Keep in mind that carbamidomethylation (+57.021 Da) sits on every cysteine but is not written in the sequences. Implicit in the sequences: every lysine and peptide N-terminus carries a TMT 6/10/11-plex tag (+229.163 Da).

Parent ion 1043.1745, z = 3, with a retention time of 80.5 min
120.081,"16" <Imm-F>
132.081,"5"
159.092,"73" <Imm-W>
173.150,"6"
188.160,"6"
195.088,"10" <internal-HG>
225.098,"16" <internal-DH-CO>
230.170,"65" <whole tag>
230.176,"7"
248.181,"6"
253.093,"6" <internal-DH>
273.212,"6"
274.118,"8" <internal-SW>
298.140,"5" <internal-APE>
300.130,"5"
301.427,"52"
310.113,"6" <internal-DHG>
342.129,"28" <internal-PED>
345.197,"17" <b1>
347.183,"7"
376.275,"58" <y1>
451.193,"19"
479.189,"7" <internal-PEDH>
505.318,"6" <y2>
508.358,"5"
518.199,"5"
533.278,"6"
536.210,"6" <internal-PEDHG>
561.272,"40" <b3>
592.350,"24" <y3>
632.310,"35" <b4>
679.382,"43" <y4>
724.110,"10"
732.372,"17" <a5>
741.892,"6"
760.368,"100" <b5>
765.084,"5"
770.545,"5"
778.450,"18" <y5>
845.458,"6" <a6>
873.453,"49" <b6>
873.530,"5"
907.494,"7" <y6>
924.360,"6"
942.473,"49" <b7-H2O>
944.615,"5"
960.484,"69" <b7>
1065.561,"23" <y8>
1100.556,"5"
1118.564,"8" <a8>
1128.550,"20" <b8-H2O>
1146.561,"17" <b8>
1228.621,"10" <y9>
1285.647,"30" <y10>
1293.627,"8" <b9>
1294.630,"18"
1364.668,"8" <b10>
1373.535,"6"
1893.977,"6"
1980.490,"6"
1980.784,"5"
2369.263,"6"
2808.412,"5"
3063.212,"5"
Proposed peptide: DSEAQISWFAPEDHGYGTEVSSEK - very high, 99%
Modified residues: only the fixed ones | Precursor mass error: +6.2 ppm | Bond coverage: 18 of 23 | Protein match: ATP-dependent DNA/RNA helicase DHX36 (Dhx36, Q8VHK9) | Species: Mus musculus | Observed mass: 3126.502 Da | Residues whose order the peaks leave open: S2-E3, P11-H14, G17-T18

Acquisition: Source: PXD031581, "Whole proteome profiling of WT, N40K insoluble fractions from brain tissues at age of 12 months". The analysed material came from Mus musculus. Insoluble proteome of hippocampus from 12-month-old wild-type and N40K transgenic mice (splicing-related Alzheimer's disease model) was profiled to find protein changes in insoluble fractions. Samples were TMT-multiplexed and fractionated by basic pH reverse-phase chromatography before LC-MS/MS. Sample details: run type: fraction series; material: hippocampus; time: 12 months of age; extract: RIPA-insoluble fraction (8 M urea, 2% SDS); tmt mix: wild type and N40K transgenic; fraction: 29. Enzyme: trypsin. Setup: Q Exactive HF, HCD.